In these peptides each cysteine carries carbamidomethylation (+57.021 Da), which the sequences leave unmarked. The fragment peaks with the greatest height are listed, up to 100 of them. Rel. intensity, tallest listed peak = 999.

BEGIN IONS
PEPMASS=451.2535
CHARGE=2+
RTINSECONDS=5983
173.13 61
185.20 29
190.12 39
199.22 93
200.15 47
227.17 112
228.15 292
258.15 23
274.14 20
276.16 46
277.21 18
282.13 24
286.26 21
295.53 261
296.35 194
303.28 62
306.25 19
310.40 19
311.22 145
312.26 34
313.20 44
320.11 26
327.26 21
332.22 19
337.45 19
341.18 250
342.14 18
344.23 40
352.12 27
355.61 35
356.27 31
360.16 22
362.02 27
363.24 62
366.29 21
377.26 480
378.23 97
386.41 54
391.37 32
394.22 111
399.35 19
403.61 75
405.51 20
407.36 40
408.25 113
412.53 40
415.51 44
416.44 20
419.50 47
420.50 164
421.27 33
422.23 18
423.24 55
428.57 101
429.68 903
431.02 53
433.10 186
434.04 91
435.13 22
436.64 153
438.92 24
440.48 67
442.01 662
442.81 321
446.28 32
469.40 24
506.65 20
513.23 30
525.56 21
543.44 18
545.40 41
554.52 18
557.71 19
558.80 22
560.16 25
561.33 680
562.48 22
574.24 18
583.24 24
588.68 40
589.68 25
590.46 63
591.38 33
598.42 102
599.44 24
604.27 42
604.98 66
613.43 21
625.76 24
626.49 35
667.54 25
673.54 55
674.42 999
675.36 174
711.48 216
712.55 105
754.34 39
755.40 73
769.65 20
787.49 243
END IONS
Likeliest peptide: [Carbamyl]-ALLDGIEK, probability 85%
Modifications: carbamylation on the N-terminus
Formula: C39H68N10O14
Calculated mass: 900.4916 Da
Error: +0.9 ppm
Cleavages seen: 7 of 7
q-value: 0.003
Protein's organism: Bacillus subtilis
Neutral mass: 900.492 Da
Residues the ladder does not order: none
Ion assignments: b2 (228.15) | y2-H2O (258.15) | y2 (276.16) | b3 (341.18) | y7++ (394.22) | parent-H2O++ (442.01) | y4 (446.28) | b5 (513.23) | y5 (561.33) | y5 iso1 (562.48) | a6 (598.42) | y6 (674.42) | y6 iso1 (675.36) | b7 (755.40) | y7 (787.49)

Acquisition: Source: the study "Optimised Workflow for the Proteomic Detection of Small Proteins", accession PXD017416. The sample comes from Bacillus subtilis subsp. subtilis str. 168. The digesting enzyme was trypsin. The technique used to fragment the peptides was CID. Expect fragment mass errors of up to 0.5 m/z.